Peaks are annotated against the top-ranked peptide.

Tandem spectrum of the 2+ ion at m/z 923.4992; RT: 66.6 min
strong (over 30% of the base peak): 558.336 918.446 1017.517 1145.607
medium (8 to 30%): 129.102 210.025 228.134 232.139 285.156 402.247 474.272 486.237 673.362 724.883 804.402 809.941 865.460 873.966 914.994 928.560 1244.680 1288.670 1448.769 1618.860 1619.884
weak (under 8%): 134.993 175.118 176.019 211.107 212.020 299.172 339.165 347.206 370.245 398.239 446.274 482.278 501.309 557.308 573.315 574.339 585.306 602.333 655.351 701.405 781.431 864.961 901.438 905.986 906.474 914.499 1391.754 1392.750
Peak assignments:
* 175.118 = y1
* 211.107 = b2-NH3
* 228.134 = b2
* 232.139 = y2
* 285.156 = b3
* 299.172 = internal QGL
* 370.245 = a4
* 398.239 = b4
* 402.247 = y4
* 501.309 = y5
* 558.336 = y6
* 573.315 = y11++
* 574.339 = a6
* 585.306 = b6-NH3
* 602.333 = b6
* 655.351 = y7-H2O
* 673.362 = y7
* 701.405 = b7
* 724.883 = y14++
* 781.431 = y15++
* 804.402 = y8
* 809.941 = y16++
* 864.961 = y17-H2O++
* 865.460 = y17-NH3++
* 873.966 = y17++
* 914.499 = precursor-H2O++
* 914.994 = precursor-NH3++
* 918.446 = y9
* 928.560 = b9
* 1017.517 = y10
* 1145.607 = y11
* 1244.680 = y12
* 1288.670 = b12
* 1391.754 = y13
* 1448.769 = y14
* 1618.860 = y16
Best candidate: VQGLGFVKVNMDGVGIGR
Confidence: near certain, 99%
Mods: none; Molecular formula: C81H136N24O23S; Calculated mass: 1844.9931 Da; Matched intensity: 83%; Bonds covered: 16 of 17; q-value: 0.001; Precursor neutral mass: 1844.984 Da

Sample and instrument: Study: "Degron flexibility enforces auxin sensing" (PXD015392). Sample source (organism): Arabidopsis thaliana. In vitro ubiquitylation reactions stopped with urea, reduced and alkylated (or not), trypsin digested, desalted; C18 nano-LC 120 min gradient on Q Exactive Plus, Top10 DDA HCD; GG/LRGG remnant search. Protein cleavage by trypsin. Data were collected on Q Exactive Plus.